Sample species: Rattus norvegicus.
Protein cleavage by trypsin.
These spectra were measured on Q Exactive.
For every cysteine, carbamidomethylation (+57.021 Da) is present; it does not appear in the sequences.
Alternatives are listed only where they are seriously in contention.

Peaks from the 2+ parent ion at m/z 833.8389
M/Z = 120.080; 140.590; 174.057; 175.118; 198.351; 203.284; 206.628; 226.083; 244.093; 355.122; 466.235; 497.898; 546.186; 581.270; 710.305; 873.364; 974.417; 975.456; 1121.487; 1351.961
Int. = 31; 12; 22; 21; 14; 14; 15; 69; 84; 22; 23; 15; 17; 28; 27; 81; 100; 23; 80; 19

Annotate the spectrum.
120.080 (Imm-F) | 174.057 (b1) | 175.118 (y1) | 226.083 (int(EN-H2O)) | 244.093 (int(EN)) | 466.235 (y3) | 546.186 (b4) | 581.270 (y4) | 710.305 (y5) | 873.364 (y6) | 974.417 (y7) | 1121.487 (y8)

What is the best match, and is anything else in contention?
[Acetyl]-MENEFTYEDYQR (high)